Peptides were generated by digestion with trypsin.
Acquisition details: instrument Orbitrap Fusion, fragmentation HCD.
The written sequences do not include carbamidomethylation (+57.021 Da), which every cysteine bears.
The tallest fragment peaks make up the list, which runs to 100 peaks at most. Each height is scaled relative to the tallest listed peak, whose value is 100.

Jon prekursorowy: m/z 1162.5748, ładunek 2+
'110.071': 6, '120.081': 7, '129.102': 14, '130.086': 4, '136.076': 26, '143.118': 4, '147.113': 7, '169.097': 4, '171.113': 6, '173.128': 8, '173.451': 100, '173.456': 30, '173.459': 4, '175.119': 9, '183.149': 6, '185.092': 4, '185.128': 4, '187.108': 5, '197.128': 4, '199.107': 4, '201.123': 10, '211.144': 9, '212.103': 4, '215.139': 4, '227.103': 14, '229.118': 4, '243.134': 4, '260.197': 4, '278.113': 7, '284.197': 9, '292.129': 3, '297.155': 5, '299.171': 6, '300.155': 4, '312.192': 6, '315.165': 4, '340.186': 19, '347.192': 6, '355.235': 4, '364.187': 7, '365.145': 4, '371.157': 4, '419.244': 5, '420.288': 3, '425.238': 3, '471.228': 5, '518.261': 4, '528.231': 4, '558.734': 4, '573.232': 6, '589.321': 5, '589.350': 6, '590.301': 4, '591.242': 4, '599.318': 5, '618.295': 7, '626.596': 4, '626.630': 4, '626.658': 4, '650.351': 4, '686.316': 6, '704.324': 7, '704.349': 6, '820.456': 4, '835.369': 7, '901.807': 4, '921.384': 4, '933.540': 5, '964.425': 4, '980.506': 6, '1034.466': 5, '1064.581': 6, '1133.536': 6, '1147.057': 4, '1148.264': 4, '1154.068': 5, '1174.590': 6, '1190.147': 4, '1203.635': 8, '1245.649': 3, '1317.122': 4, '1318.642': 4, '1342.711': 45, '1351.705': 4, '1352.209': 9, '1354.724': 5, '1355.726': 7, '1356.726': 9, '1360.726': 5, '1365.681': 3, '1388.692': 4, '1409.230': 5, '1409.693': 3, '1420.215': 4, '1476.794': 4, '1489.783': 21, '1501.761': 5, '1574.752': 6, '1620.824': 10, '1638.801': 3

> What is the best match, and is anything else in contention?
  GYGSPEIMFPSEVLIDELAEK (prob. 99%)

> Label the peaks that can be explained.
m/z 120.08: imm. F
m/z 129.10: y1-H2O
m/z 130.09: y1-NH3
m/z 136.08: imm. Y
m/z 147.11: y1
m/z 278.11: b3
m/z 340.19: int. PEI
m/z 347.19: y3
m/z 365.15: b4
m/z 371.16: int. GSPE
m/z 471.23: int. PEIM
m/z 573.23: b6-H2O
m/z 589.32: y5
m/z 591.24: b6
m/z 618.30: int. PEIMF
m/z 686.32: b7-H2O
m/z 704.32: b7
m/z 704.35: y6
m/z 835.37: b8
m/z 964.43: b9-H2O
m/z 980.51: y17^2+
m/z 1154.07: precursor-NH3^2+
m/z 1245.65: y11
m/z 1342.71: y12
m/z 1489.78: y13
m/z 1620.82: b15